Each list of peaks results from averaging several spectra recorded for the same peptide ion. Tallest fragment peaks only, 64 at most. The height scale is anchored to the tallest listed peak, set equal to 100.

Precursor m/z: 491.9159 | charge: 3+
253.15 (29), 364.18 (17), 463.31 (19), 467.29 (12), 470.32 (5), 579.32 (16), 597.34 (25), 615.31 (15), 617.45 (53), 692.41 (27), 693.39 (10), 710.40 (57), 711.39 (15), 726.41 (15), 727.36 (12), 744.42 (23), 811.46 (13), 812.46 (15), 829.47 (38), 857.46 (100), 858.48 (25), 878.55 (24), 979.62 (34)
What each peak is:
ion	m/z
y(5)	617.45
y(7) +NF	878.55
y(8) +T	979.62
b(6)	710.40
b(7) +F	857.46
b(5)-NH3	579.32
b(6)-H2O	692.41
a(4)	467.29
b(6)-H2O M+1	693.39
b(6) M+1	711.39
b(7) M+1	858.48
Best hit: IEDHTNFITDIR
ID confidence: 0.90
Modifications: none
Share of listed intensity explained: 62%
Bonds covered: 4 of 11
Order taken from the database: I1-H4, I8-R12

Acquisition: Sample source (organism): Zea mays. The spectra were recorded with HCD fragmentation. MS2 resolution: low (0.5 m/z tolerance).